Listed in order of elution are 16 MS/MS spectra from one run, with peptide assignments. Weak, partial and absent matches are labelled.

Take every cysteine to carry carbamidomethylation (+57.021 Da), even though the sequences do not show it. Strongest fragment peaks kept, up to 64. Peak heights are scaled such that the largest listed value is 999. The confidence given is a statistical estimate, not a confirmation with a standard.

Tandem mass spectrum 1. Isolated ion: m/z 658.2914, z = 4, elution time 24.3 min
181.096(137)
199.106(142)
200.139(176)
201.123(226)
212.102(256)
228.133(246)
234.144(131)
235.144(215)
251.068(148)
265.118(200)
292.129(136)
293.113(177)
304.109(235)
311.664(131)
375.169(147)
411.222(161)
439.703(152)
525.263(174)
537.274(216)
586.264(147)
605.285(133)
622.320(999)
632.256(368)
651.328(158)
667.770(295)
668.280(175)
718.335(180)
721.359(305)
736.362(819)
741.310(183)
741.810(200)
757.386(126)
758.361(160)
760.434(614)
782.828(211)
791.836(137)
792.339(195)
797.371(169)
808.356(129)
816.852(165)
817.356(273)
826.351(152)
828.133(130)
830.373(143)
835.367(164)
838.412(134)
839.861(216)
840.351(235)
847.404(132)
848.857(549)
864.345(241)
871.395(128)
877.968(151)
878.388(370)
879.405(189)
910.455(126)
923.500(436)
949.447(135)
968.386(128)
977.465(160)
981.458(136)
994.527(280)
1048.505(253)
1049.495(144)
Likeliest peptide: YELHM[+15.9949]YDTGHAFTNPTNPNYTK (90%)
Error: -6.8 ppm | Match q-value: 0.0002 | Precursor neutral mass: 2629.136 Da
Fragment annotation: y3 411.222, y4 525.263, y5 622.320, y5^2 311.664, y6 736.362, y9 1048.505, b2 293.113, b7 968.386, b10^2 632.256, b11^2 667.770, b12^2 741.310, b13^2 791.836, b14^2 848.857, y5-NH3 605.285, b13-H2O^2 782.828, b14-H2O^2 839.861, b14-NH3^2 840.351, a2 265.118, internal PNY 375.169, b12^2 iso1 741.810, b13^2 iso1 792.339

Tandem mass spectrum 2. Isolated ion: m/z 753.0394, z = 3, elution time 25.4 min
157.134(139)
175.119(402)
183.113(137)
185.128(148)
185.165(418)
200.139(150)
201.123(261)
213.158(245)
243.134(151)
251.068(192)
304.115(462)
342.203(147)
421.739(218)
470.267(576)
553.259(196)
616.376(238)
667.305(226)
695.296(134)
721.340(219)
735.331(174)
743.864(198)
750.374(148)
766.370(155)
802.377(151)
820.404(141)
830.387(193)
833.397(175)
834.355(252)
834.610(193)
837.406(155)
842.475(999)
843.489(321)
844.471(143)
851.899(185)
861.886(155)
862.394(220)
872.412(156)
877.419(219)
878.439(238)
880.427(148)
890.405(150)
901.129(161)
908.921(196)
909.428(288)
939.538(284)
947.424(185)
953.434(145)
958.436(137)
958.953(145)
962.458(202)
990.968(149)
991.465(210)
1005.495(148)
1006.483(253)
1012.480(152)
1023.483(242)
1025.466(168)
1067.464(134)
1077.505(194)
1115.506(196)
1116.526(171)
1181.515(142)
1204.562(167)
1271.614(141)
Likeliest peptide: VIEVNGM[+15.9949]NIENMSHGDVVKR (75%); else VIEVNGMNIENM[+15.9949]SHGDVVKR (15%)
Localization is not certain.
Precursor neutral mass: 2256.096 Da
Fragment annotation for the leading candidate: y1 175.119, y5 616.376, y11 1271.614, y15^2 851.899, y16^2 908.921, b2 213.158, b3 342.203, a2 185.165, y16^2 iso1 909.428

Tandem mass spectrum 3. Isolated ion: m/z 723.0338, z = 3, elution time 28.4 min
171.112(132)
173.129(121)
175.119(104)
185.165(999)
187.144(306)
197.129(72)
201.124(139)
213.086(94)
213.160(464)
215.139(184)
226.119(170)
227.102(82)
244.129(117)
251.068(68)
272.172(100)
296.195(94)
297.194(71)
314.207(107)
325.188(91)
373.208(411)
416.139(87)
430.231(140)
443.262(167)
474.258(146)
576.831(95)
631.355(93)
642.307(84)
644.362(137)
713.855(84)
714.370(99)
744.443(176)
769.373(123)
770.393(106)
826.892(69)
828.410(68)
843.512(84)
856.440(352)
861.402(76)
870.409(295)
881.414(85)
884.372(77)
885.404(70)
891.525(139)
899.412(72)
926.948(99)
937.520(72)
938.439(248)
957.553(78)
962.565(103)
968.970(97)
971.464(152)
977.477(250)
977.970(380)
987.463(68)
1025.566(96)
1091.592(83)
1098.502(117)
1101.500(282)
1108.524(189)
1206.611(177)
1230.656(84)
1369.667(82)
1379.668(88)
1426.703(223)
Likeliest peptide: IVANDDLGYDEASSDTLLKK (90%)
Error: +4.8 ppm | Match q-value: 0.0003 | Precursor neutral mass: 2166.080 Da
Fragment annotation: y8 891.525, y9 962.565, y10 1091.592, y11 1206.611, y12 1369.667, y13 1426.703, y13^2 713.855, y14^2 770.393, y18^2 977.970, b2 213.160, y18-H2O^2 968.970, a2 185.165, internal ANDD 416.139
Further peaks fit a co-eluting peptide: VITLSDSAGTIHDPDGITPEK [z=3] - b3 314.207, y3 373.208, y4 474.258, y6 644.362, y8 856.440, y9 971.464, y10 1108.524, y13 1379.668

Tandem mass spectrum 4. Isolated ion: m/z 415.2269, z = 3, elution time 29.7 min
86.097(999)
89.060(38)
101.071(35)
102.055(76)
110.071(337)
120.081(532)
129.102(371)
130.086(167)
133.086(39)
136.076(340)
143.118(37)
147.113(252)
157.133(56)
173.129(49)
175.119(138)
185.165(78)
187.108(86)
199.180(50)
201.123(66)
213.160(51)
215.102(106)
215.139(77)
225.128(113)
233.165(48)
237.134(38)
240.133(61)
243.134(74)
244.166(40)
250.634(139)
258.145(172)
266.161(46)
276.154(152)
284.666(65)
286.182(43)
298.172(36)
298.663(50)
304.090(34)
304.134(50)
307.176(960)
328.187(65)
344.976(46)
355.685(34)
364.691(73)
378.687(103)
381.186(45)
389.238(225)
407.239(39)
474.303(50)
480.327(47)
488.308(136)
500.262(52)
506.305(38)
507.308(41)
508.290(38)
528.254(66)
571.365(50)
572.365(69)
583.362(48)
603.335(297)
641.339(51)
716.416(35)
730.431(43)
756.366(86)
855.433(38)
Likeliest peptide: HKDFLDVLEK (99%)
Error: -1.6 ppm | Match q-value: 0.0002 | Precursor neutral mass: 1242.659 Da
Fragment annotation: y1 147.113, y2 276.154, y3 389.238, y4 488.308, y5 603.335, y6 716.416, b2 266.161, b3 381.186, b4 528.254, b5 641.339, b6 756.366, b6^2 378.687, b7 855.433, y1-H2O 129.102, y1-NH3 130.086, y2-H2O 258.145, a4 500.262, internal VL-CO 185.165, internal DV-CO 187.108, internal VL 213.160, internal DV 215.102, internal LE-CO 215.139, internal LE 243.134, internal LDV 328.187, imm. L/I 86.097, imm. E 102.055, imm. H 110.071, imm. F 120.081

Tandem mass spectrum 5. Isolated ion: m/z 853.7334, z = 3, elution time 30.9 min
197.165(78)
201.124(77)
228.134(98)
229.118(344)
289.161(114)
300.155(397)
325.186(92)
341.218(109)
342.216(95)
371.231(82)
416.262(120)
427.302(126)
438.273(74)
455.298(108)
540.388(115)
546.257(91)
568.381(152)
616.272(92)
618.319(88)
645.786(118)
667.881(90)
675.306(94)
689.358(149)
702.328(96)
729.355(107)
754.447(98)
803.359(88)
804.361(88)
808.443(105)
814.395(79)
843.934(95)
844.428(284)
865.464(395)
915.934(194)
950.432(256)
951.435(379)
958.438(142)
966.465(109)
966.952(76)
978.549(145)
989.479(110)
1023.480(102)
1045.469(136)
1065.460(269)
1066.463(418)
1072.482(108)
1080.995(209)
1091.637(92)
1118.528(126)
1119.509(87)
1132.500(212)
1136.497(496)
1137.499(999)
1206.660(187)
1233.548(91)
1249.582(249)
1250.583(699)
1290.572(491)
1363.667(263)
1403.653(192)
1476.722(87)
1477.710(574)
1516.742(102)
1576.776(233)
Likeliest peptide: LDAVDNTGEQLIGDEHYASDQIR (99%)
Error: -4.0 ppm | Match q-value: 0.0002 | Precursor neutral mass: 2558.178 Da
Fragment annotation: y3 416.262, y5 618.319, y6 689.358, y8 989.479, y9 1118.528, y10 1233.548, y11 1290.572, y11^2 645.786, y12 1403.653, y12^2 702.328, y13 1516.742, y16^2 915.934, y17^2 966.465, y18^2 1023.480, y19^2 1080.995, b2 229.118, b3 300.155, b20^2 1072.482, b21^2 1136.497, y14-NH3^2 814.395, a2 201.124
Further peaks fit a co-eluting peptide: KVNILADFQEQENR [z=2] - y2 289.161, b3 342.216, b4 455.298, b5 568.381, y5 675.306, b7 754.447, y6 803.359, y7 950.432, y8 1065.460, y10 1249.582

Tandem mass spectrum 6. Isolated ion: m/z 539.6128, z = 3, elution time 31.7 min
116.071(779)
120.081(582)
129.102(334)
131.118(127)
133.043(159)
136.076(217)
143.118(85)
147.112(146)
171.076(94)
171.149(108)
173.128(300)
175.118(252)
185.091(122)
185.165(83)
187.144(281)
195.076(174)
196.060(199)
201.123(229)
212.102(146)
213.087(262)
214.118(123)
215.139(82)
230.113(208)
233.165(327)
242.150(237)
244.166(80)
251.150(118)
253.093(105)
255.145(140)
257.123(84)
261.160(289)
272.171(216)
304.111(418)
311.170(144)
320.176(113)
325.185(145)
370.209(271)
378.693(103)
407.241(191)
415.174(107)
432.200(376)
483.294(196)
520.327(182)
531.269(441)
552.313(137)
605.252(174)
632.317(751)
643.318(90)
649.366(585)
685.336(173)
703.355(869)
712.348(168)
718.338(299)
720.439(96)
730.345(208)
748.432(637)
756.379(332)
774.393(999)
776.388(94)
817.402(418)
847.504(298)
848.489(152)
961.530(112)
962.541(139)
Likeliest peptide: NVPLQPGEAVYTGSGK (90%)
Error: -2.5 ppm | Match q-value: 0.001 | Precursor neutral mass: 1615.817 Da
Fragment annotation: y1 147.112, b2 214.118, b3 311.170, b5 552.313, b6 649.366, y1-H2O 129.102, imm. Y 136.076

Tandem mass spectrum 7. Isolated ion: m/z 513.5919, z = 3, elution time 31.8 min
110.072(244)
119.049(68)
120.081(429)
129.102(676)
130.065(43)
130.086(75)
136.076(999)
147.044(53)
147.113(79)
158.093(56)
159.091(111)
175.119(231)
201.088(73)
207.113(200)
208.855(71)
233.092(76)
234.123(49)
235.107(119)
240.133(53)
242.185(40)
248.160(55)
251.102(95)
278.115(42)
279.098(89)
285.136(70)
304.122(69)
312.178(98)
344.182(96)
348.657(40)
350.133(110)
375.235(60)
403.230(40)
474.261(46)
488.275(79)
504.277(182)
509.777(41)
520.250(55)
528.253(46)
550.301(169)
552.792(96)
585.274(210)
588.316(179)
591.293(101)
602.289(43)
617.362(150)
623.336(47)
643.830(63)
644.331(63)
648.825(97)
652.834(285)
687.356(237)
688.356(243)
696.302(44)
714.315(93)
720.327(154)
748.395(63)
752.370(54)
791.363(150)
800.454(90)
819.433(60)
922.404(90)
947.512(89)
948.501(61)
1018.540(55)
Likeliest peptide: RYAEAEAMIESLR (99%)
Error: -1.3 ppm | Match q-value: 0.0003 | Precursor neutral mass: 1537.754 Da
Fragment annotation: y1 175.119, y3 375.235, y4 504.277, y5 617.362, y6 748.395, y7 819.433, y8 948.501, b4 520.250, b5 591.293, b6 720.327, b7 791.363, b8 922.404, y1-NH3 158.093, imm. Y 136.076
Further peaks fit a co-eluting peptide: LKDYAFIHFVER [z=3] - b2 242.185, y3 403.230, y4 550.301, y5 687.356, y7 947.512, y8 1018.540

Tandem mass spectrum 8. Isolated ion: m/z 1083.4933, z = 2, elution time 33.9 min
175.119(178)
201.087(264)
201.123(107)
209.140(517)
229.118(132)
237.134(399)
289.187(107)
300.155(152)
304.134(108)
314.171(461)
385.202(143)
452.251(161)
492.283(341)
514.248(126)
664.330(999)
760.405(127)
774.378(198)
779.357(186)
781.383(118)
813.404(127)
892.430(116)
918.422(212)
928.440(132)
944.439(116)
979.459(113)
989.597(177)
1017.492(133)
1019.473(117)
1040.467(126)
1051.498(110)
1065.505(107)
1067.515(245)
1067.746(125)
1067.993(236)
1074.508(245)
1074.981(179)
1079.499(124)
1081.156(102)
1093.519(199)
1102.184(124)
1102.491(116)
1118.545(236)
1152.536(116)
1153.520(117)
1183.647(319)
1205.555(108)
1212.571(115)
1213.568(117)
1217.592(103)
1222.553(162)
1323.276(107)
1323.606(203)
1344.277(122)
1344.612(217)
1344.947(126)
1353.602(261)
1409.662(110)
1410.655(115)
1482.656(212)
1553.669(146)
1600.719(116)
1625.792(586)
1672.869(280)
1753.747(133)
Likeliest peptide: VVDVAEAEMENSLDPDYAAK (99%)
Error: -5.3 ppm | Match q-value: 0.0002 | Precursor neutral mass: 2164.972 Da
Fragment annotation: y3 289.187, y4 452.251, y6 664.330, y7 779.357, y8 892.430, y9 979.459, y10 1093.519, y11 1222.553, y12 1353.602, y13 1482.656, y14 1553.669, y16 1753.747, b3 314.171, b8 813.404, b9 944.439, y2-NH3 201.123, precursor-H2O^2 1074.508, precursor-NH3^2 1074.981, internal VAE 300.155

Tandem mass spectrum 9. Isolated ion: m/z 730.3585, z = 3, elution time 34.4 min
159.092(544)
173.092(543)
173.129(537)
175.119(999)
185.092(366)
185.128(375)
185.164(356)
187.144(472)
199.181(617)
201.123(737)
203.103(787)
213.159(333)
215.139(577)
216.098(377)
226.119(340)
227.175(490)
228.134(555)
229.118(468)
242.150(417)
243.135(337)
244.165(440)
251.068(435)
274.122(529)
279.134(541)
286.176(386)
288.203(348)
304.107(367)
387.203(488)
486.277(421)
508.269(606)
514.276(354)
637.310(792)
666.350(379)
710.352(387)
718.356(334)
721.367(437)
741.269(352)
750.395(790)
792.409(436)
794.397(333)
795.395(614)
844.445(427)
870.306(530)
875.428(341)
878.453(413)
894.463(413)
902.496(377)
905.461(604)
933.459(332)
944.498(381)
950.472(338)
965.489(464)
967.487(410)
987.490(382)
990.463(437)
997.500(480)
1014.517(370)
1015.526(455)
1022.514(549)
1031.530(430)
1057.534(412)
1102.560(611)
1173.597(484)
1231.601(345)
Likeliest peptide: ITGTHTEINAEGAVEMLTSSK (90%)
Error: -6.6 ppm | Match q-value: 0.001 | Precursor neutral mass: 2188.054 Da
Fragment annotation: y6 666.350, y7 795.395, y8 894.463, y9 965.489, y10 1022.514, b2 215.139, b9 967.487, y4-NH3^2 203.103, b9-NH3 950.472, b17-H2O^2 875.428, a2 187.144, a3 244.165

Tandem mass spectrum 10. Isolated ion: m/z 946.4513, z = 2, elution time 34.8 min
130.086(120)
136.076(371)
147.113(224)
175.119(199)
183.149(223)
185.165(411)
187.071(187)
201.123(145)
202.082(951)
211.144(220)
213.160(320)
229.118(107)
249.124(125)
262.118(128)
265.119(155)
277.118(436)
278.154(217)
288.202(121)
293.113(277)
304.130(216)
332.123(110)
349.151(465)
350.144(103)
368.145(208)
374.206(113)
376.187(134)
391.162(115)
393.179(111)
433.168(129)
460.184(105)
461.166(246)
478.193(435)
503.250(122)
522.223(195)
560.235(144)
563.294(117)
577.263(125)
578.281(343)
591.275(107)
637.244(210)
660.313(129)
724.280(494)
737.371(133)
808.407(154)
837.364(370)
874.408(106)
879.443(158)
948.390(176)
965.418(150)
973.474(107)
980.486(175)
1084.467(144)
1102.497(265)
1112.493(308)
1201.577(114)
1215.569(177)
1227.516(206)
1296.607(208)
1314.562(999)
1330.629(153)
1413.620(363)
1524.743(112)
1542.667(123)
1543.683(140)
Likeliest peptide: NFSNVEVEVVDCPDLR (90%)
Error: +5.2 ppm | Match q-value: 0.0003 | Precursor neutral mass: 1890.888 Da
Fragment annotation: y1 175.119, y2 288.202, y5 660.313, y7 874.408, y8 973.474, y10 1201.577, y11 1330.629, b2 262.118, b3 349.151, b3-NH3 332.123

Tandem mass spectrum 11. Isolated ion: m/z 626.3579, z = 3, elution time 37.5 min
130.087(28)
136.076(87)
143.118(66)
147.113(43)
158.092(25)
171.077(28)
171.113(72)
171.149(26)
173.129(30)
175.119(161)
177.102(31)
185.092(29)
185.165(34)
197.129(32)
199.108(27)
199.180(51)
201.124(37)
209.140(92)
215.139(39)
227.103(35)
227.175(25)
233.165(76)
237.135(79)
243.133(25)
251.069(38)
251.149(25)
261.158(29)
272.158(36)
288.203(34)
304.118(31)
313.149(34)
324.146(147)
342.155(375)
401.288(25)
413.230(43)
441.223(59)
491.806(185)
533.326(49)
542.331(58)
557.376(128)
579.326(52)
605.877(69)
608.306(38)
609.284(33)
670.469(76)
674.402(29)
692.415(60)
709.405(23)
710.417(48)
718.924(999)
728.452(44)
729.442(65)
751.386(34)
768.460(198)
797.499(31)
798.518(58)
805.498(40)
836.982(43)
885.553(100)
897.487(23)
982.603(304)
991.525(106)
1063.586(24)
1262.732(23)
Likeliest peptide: GFHVPELVNRPMLVLR (90%)
Error: +0.7 ppm | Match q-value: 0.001 | Precursor neutral mass: 1876.052 Da
Fragment annotation: y1 175.119, y2 288.203, y6 728.452, y10^2 605.877, y12^2 718.924, y13^2 768.460, y14^2 836.982, b3 342.155, b4 441.223, y1-NH3 158.092, y12-NH3^2 710.417, b3-H2O 324.146, a2 177.102, a4 413.230, internal VP 197.129, internal PE-CO 199.108, internal HV-CO 209.140, internal EL-CO 215.139, internal PE 227.103, internal HV 237.135, internal EL 243.133, internal PELVNR 709.405

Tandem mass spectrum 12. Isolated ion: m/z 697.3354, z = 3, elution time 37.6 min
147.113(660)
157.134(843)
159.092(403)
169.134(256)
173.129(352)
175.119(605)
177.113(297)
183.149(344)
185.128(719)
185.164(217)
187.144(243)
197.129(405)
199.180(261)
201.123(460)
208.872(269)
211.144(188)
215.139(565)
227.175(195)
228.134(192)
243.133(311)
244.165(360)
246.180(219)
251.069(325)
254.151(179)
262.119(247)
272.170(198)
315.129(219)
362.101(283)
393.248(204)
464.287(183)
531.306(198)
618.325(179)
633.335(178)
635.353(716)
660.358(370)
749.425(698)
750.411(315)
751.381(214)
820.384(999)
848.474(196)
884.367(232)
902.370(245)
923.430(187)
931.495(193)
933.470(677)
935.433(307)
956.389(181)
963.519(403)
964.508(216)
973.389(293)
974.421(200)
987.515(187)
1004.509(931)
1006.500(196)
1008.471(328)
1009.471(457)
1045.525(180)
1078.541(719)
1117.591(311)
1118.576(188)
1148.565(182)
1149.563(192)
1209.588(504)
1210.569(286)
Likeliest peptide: ESIEEANEAIALCEAELAK (90%)
Error: -2.0 ppm | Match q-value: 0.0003 | Precursor neutral mass: 2088.984 Da
Fragment annotation: y1 147.113, y5 531.306, y6 660.358, y7 820.384, y8 933.470, y9 1004.509, y10 1117.591, b8 902.370, y2-NH3 201.123, b8-H2O 884.367, b9-NH3 956.389, internal EAN 315.129

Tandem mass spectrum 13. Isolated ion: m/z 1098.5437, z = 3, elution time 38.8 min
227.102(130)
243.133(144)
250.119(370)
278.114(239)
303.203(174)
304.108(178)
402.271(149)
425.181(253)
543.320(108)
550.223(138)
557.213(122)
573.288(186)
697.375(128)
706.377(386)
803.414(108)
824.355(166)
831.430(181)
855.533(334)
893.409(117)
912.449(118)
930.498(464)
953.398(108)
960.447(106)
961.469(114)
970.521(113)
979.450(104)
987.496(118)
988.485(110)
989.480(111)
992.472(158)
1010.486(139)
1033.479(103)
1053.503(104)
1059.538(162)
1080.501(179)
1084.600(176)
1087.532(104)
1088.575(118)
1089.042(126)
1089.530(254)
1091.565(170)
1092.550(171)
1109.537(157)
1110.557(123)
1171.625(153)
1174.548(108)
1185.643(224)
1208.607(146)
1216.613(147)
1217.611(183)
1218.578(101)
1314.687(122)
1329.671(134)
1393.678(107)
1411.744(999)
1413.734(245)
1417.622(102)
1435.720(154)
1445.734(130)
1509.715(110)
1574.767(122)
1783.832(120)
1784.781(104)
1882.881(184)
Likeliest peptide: NYFEGNVEPFIKSEEVPETNDGPVTVVVGK (90%)
Error: -1.4 ppm | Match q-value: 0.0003 | Precursor neutral mass: 3292.609 Da
Fragment annotation: y3 303.203, y4 402.271, y9 855.533, y11 1084.600, y12 1185.643, y13 1314.687, y14 1411.744, y14^2 706.377, b2 278.114, b3 425.181, b7 824.355, b8 953.398, b15 1783.832, b16 1882.881, y14-H2O^2 697.375, a2 250.119, precursor-H2O^3 1092.550

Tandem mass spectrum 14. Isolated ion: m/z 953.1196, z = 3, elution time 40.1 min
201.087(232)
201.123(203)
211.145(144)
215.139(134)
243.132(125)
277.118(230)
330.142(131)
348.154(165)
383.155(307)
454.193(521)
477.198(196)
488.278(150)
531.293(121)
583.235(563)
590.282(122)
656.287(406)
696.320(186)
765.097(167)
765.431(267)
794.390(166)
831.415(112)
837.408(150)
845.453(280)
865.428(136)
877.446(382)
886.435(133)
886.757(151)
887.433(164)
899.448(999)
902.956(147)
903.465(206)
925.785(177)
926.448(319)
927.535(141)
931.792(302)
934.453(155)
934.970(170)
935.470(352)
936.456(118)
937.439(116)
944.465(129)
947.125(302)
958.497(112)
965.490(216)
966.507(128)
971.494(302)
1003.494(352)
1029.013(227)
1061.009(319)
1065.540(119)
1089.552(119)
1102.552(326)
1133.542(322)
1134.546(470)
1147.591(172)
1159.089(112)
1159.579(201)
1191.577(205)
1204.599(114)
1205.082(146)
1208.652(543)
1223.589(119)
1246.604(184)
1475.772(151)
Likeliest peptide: EAFELFDHDGSGFITTDEIGVVM[+15.9949]RR (90%)
Error: -0.7 ppm | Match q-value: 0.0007 | Precursor neutral mass: 2856.337 Da
Fragment annotation: y8^2 488.278, y16^2 877.446, y17^2 934.970, y18^2 1003.494, y19^2 1061.009, y20^2 1134.546, y22^3 837.408, y23^3 886.435, b2 201.087, b3 348.154, b4 477.198, b5 590.282, y8-NH3 958.497, y16-CH4SO^2 845.453, y17-NH3^2 926.448, y18-CH4SO^2 971.494, y19-CH4SO^2 1029.013, y22-H2O^2 1246.604, b3-H2O 330.142, precursor-CH4SO^3 931.792, precursor-H2O^3 947.125, y17^2 iso1 935.470

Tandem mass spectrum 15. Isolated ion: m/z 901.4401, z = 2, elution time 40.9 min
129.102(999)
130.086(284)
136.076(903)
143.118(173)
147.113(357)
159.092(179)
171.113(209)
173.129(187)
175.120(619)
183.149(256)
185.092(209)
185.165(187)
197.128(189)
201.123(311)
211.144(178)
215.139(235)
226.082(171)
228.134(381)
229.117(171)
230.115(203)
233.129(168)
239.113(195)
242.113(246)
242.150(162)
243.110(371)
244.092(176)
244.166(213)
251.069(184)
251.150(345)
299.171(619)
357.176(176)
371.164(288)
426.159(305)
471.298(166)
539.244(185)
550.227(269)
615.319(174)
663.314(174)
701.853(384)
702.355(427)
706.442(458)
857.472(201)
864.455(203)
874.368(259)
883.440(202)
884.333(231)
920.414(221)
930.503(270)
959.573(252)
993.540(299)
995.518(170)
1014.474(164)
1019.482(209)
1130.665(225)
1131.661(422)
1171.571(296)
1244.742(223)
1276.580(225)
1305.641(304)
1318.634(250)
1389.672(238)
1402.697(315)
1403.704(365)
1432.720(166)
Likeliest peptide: NQQLFGEQLEFSFSK (90%)
Error: -1.5 ppm | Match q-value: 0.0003 | Precursor neutral mass: 1800.866 Da
Fragment annotation: y1 147.113, y5 615.319, y10 1171.571, y11 1318.634, b2 243.110, b3 371.164, y1-H2O 129.102, y1-NH3 130.086, b2-NH3 226.082

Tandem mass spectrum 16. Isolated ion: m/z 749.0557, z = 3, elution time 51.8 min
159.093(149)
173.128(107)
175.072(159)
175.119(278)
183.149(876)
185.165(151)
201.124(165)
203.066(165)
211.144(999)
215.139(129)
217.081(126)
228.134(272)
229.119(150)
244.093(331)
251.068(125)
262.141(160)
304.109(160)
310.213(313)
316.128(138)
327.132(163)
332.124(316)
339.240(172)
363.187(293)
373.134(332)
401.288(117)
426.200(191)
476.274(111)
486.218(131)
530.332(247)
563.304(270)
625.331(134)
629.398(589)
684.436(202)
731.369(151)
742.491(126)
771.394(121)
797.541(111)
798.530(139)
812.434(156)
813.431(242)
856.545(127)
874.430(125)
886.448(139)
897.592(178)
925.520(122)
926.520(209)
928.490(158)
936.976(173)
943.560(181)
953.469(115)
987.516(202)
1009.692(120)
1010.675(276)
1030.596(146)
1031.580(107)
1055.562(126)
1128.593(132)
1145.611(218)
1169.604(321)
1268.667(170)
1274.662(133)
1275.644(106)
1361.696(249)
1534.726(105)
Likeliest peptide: ESGAVVDLLSEDSSNIVELIR (99%)
Error: -1.4 ppm | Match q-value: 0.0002 | Precursor neutral mass: 2244.145 Da
Fragment annotation: y1 175.119, y3 401.288, y4 530.332, y5 629.398, y6 742.491, y8 943.560, y9 1030.596, y10 1145.611, y11 1274.662, y12 1361.696, b2 217.081, b8 771.394, y8-NH3 926.520, y10-NH3 1128.593, b4-H2O 327.132, b5-H2O 426.200, internal GAV 228.134

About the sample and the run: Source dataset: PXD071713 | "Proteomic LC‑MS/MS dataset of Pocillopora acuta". The sample derives from Pocillopora acuta. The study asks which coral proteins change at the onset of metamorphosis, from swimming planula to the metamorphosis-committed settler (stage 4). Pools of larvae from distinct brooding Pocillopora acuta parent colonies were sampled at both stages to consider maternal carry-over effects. The protease used was trypsin. The mass spectrometer used was Q Exactive HF, with HCD as the fragmentation method.